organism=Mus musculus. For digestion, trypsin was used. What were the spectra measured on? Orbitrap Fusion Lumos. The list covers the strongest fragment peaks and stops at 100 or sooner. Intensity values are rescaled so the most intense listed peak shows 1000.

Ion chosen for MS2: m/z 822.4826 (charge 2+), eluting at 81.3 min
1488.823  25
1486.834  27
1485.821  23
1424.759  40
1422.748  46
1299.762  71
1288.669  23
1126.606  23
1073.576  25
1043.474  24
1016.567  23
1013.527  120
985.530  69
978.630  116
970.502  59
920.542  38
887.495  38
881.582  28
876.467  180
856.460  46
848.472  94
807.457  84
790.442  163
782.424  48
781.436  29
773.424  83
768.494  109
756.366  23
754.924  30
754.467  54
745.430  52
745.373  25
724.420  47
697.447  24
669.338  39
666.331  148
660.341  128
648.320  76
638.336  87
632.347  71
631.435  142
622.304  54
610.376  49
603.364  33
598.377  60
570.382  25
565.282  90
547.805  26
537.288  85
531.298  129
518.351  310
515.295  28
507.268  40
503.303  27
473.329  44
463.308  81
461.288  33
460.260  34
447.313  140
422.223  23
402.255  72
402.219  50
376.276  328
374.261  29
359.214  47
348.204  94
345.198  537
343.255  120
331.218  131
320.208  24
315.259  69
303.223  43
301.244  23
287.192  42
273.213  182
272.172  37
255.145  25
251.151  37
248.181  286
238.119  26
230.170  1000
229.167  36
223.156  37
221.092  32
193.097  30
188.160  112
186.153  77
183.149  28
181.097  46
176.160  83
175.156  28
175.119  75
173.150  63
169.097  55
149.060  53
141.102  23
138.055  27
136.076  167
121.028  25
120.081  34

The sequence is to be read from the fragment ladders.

The precursor at m/z 822.4826, charge 2+, has a neutral mass of 1642.951 Da.

y series, read from the C-terminus, starting from water plus a proton (19.018):
y1 376.276: +357.258 = K(+229.16)
y2 447.313: +71.037 = A
y3 518.351: +71.038 = A
y4 631.435: +113.084 = L/I
y5 768.494: +137.059 = H
y6 881.582: +113.088 = L/I
y7 978.630: +97.048 = P
y? 1299.762: +321.132 = an unassigned stretch
Step from the final y ion to the whole peptide (MH+): 344.20 = a gap consistent with D, after taking off the terminal +229.16

b series, N-terminal residue first, counted from a proton (1.007):
b1 345.198: +344.191 = a gap consistent with D, after taking off the terminal +229.16
b2 402.219: +57.021 = G
b3 565.282: +163.063 = Y
b4 666.331: +101.049 = T
b6 876.467: +210.136 = a gap that could be L/I + P
b7 1013.527: +137.060 = H
b8 1126.606: +113.079 = L/I
The last b ion falls 499.34 short of MH+ minus water, which corresponds to an unassigned stretch

These singly charged ions give only part of the sequence: {344.191}GYTPLHLAAK(tmt). L = Leu or Ile.

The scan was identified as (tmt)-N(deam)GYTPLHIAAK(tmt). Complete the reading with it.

(tmt)-N(deam) weighs 344.190, for the gap of 344.191.
The whole peptide comes to 1642.945 Da, against 1642.951 measured.

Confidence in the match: confident
Peak identities: cleaved tag at 230.17, b1 at 345.20, y1 at 376.28, y3 at 518.35, b6 at 876.47, imm(Y) at 136.08, b4 at 666.33, y4 at 631.44, y2 at 447.31, b7 at 1013.53, y7 at 978.63, y5 at 768.49, a6 at 848.47, int PLH at 348.20, b3 at 565.28, a4 at 638.34, a3 at 537.29, b4-H2O at 648.32, y10 at 1299.76, a7 at 985.53, b2 at 402.22, b7^2 at 507.27, int PLHIAA at 603.36, int PLHI at 461.29, y6 at 881.58, b5-H2O at 745.37, b8 at 1126.61